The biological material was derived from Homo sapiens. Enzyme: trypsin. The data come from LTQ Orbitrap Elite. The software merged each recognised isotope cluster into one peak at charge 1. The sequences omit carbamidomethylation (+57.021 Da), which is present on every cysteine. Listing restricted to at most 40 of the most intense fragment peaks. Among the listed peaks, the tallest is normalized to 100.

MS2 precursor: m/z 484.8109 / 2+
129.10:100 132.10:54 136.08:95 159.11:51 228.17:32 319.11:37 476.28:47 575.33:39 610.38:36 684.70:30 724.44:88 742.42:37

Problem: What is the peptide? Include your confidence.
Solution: KVPVSVNLL (very high)

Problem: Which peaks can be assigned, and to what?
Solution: 724.44 [b7], 132.10 [y1], 610.38 [b6], 228.17 [b2]

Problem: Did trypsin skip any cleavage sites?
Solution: Yes, 1; the enzyme did not cut after K1.

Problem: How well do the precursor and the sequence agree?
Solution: With a calculated m/z of 484.8106, the error comes to +0.6 ppm.